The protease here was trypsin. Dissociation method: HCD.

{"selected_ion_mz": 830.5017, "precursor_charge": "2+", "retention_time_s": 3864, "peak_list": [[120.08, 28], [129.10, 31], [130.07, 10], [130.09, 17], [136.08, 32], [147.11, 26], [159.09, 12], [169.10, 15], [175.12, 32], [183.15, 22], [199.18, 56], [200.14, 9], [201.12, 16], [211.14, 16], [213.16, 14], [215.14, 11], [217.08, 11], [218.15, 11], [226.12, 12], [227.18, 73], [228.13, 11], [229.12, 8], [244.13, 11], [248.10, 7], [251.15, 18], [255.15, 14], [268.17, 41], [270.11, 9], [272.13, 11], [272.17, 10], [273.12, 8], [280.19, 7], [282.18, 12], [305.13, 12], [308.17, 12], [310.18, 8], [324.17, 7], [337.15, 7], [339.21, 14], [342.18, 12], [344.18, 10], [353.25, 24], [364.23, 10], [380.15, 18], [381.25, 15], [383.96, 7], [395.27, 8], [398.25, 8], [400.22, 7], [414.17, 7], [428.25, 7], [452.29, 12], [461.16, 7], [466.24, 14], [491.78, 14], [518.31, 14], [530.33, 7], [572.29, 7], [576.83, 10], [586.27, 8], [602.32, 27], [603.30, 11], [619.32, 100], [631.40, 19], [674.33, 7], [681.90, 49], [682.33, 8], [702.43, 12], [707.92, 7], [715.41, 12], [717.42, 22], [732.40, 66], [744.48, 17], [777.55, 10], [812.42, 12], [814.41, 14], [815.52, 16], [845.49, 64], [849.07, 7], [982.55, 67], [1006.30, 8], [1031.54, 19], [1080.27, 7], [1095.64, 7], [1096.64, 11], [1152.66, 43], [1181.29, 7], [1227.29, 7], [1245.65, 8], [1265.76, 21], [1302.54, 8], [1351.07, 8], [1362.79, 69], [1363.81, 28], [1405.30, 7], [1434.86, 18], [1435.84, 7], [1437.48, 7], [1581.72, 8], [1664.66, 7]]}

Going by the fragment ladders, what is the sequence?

For the precursor at m/z 830.5017 in charge state 2+, the neutral mass is 1658.989 Da.

y ions: C-terminus first, starting mass water plus a proton (19.018):
y1 175.12: +156.10 = R
y2 272.17: +97.05 = P
y ion 619.32: +347.15 = an unresolved gap
y ion 732.40: +113.08 = L/I
y ion 845.49: +113.09 = L/I
y ion 982.55: +137.06 = H
y ion 1095.64: +113.09 = L/I
y ion 1152.66: +57.02 = G
y ion 1265.76: +113.10 = L/I
Gap between the last y ion and the whole peptide (MH+): 394.24 = an unresolved gap

Stepping through the b ions from the N-terminus, beginning from a proton (1.007):
b2 227.18: +226.17 = a mass that would fit L/I + L/I
b4 395.27: +168.09 = a mass that would fit A + P
b ion 815.52: +420.25 = an unresolved gap

Together the steps give {226.17}{168.09}LGLHLL{347.15}PR, with each open stretch written as its mass. Any L could be I.

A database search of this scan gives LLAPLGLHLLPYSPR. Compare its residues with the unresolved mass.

LL accounts for the 226.17 gap (calc. 226.168).
AP accounts for the 168.09 gap (calc. 168.090).
PYS accounts for the 347.15 gap (calc. 347.148).
Calculated mass 1658.987 Da; observed 1658.989 Da.

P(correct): 0.99
Peak annotations: 136.08 (immonium Y) | 169.10 (int(AP)) | 175.12 (y1+) | 183.15 (int(PL-CO)) | 199.18 (a2+) | 211.14 (int(PL)) | 227.18 (b2+) | 251.15 (int(LH)) | 255.15 (y2-NH3+) | 268.17 (int(PLG)) | 272.17 (y2+) | 282.18 (int(LAP)) | 308.17 (int(GLH)) | 339.21 (int(APLG)) | 342.18 (y3-NH3+) | 364.23 (int(LHL)) | 381.25 (int(PLGL)) | 395.27 (b4+) | 491.78 (y8++) | 518.31 (int(PLGLH)) | 576.83 (y10++) | 619.32 (y5+) | 631.40 (int(PLGLHL)) | 681.90 (y12++) | 717.42 (y13++) | 732.40 (y6+) | 815.52 (b8+) | 845.49 (y7+) | 982.55 (y8+) | 1095.64 (y9+) | 1152.66 (y10+) | 1265.76 (y11+) | 1362.79 (y12+)